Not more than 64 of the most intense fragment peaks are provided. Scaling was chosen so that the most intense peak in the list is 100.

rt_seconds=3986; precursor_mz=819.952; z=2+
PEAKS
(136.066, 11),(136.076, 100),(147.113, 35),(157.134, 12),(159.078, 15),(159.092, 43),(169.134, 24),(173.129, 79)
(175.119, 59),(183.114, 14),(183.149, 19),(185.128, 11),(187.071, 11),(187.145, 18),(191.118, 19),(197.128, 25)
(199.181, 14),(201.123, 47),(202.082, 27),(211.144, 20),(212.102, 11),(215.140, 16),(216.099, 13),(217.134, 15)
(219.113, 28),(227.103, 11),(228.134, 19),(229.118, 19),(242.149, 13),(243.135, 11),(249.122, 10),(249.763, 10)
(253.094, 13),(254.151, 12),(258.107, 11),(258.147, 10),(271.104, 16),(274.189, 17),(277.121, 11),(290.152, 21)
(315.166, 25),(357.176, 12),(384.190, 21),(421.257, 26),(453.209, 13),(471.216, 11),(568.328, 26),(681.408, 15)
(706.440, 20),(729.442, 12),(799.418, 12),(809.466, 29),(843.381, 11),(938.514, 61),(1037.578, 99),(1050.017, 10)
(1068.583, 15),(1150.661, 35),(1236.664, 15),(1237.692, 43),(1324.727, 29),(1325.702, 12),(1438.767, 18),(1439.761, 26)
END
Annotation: 1037.578 = y8, 173.129 = a2, 938.514 = y7, 175.119 = y1, 201.123 = b2, 1237.692 = y10, 1150.661 = y9, 1324.727 = y11, 809.466 = y6, 202.082 = internal NS, 1439.761 = y12 iso1, 568.328 = y4, 421.257 = y3, 315.166 = b3, 384.190 = b4-H2O, 229.118 = internal VE, 228.134 = internal IN, 1438.767 = y12, 274.189 = y2, 681.408 = y5, 183.114 = b2-H2O, 242.149 = internal QL, 357.176 = internal VEQ, 258.107 = internal EQ, 471.216 = b5-H2O
Top candidate: SINSSIVEQLFFVR (confidence 0.99)
Mods: none | Formula: C75H119N19O22 | Calculated mass: 1637.8777 Da | Matched intensity: 53% | Bonds covered: 12 of 13 | Measured neutral mass: 1637.889 Da

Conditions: Proteins were proteolysed with trypsin. Instrument | Orbitrap Fusion Lumos.